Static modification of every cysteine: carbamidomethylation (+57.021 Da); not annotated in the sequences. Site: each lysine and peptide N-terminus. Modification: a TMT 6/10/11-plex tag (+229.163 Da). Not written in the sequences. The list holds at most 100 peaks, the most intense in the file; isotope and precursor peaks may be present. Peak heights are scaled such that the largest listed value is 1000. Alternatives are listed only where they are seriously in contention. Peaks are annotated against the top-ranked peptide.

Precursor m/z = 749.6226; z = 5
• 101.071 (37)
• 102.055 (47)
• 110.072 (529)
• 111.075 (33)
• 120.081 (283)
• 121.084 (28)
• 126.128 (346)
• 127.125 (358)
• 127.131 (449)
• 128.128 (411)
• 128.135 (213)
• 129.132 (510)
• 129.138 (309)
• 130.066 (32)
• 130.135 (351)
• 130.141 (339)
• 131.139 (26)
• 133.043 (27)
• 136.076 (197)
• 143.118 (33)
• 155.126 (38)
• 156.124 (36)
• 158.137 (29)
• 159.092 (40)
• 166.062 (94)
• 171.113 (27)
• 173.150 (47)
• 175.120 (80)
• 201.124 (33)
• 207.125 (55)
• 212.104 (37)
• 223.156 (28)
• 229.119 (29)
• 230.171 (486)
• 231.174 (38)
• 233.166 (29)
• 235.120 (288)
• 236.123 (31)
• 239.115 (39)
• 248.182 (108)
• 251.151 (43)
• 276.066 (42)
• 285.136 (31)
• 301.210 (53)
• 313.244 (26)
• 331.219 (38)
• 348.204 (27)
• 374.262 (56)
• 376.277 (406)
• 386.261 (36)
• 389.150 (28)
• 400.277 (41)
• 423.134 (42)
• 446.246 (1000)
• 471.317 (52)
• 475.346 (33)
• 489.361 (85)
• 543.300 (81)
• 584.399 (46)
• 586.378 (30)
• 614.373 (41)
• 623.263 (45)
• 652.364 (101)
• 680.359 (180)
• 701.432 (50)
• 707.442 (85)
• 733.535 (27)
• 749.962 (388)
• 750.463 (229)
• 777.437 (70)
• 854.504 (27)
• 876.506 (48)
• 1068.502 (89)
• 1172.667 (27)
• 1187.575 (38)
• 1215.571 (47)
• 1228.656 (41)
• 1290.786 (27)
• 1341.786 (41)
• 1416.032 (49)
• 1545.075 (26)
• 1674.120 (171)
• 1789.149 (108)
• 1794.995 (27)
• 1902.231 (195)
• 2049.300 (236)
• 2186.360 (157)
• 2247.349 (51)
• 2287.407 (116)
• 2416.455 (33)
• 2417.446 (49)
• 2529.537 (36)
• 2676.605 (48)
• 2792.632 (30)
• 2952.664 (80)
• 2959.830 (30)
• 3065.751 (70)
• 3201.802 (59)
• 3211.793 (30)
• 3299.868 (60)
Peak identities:
102.055,immonium E
110.072,immonium H
111.075,immonium H 13C
120.081,immonium F
121.084,immonium F 13C
126.128,reporter ion
127.125,reporter ion
127.131,reporter ion
128.128,reporter ion
128.135,reporter ion
129.132,reporter ion
129.138,reporter ion
130.135,reporter ion
130.141,reporter ion
131.139,reporter ion
133.043,immonium C(cam)
201.124,int LD-CO
207.125,int PH-CO
223.156,int HL-CO
229.119,int LD
230.171,intact tag
231.174,intact tag 13C
235.120,int PH
236.123,int PH 13C
239.115,int TH
251.151,int HL
276.066,int CD
285.136,int HF
331.219,b1
348.204,int PHL
376.277,y1
389.150,int LCD
423.134,int CDF
446.246,b2
543.300,b3
586.378,int EVK
623.263,int PHLCD
652.364,a4
680.359,b4
733.535,y2
1068.502,b7
1187.575,a8
1215.571,b8
1416.032,y6
1545.075,y7
1674.120,y8
1789.149,y9
1902.231,y10
2049.300,y11
2186.360,y12
2287.407,y13
2416.455,y14
2417.446,y14 13C
2529.537,y15
2676.605,y16
3201.802,y20
Best match: TDPHLCDFLETHFLDEEVKLIKK
Estimated probability: 0.99
Modified residues: only the fixed ones | Chemical formula: C160[13C]16H279N35[15N]4O47S | Monoisotopic mass: 3743.0779 Da | Precursor mass error: -0.4 ppm | Share of listed intensity explained: 76% | Protein: Ferritin light chain (FTL, P02792) | Position in protein: 122-144 | Measured neutral mass: 3743.077 Da | Residues the ladder does not order: L5-D7, V18-I21

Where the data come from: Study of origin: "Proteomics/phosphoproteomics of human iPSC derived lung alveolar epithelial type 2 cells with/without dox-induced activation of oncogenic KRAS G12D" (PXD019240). Sample from Homo sapiens. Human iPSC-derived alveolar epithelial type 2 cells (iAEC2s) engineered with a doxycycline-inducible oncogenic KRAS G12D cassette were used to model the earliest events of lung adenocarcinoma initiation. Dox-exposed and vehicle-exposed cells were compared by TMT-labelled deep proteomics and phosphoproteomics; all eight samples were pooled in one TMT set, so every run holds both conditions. Recorded for this sample: strain: iPSC line with NKX2-1 GFP and SFTPC tdTomato reporters; material: iPSC-derived alveolar epithelial type 2 cells; genotype: doxycycline-inducible KRAS G12D in AAVS1; extract: whole proteome; tmt mix: doxycycline vs vehicle. Enzymatic digestion was performed using trypsin. Which instrument? Q Exactive HF-X. Multiply charged fragments may be listed at their singly charged m/z, since the data were charge-deconvoluted.